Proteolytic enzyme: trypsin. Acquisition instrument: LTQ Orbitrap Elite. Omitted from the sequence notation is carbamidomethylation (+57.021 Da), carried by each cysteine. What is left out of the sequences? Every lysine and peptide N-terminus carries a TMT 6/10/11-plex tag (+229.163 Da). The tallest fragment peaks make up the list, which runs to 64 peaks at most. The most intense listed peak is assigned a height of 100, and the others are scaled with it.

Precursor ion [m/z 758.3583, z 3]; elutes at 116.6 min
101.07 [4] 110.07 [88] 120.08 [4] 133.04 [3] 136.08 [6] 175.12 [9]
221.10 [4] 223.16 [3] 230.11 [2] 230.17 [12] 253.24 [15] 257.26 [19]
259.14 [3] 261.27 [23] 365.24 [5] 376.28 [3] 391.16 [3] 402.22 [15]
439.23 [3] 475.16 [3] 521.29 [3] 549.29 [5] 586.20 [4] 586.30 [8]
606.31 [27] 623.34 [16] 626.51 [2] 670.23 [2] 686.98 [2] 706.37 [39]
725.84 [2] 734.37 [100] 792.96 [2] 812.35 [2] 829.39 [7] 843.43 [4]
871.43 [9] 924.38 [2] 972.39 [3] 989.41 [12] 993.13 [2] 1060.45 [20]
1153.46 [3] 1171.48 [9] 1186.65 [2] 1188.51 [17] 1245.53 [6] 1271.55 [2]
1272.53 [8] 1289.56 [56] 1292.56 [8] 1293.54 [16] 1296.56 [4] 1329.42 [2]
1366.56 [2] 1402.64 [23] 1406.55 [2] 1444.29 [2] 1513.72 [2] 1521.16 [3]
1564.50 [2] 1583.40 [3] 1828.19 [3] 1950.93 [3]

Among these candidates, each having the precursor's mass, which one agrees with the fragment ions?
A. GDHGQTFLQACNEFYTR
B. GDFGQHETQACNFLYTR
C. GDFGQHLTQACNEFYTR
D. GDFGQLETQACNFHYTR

Best fit: C
b and y ions with a match: 8 for A, 8 for B, 14 for C and 6 for D.

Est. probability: 0.99
What each peak is: y1 (175.12) | y3 (439.23) | y4 (586.30) | y6 (829.39) | y7 (989.41) | y8 (1060.45) | y9 (1188.51) | y10 (1289.56) | y11 (1402.64) | b2 (402.22) | b3 (549.29) | b4 (606.31) | b5 (734.37) | b6 (871.43) | y2-NH3 (259.14) | y6-NH3 (812.35) | y7-NH3 (972.39) | y9-NH3 (1171.48) | y10-H2O (1271.55) | y10-NH3 (1272.53) | a3 (521.29) | a5 (706.37) | a6 (843.43) | int TQ (230.11) | int NEF (391.16) | int ACNE (475.16) | Q immonium (101.07) | H immonium (110.07) | F immonium (120.08) | C(cam) immonium (133.04) | Y immonium (136.08) | whole tag (230.17)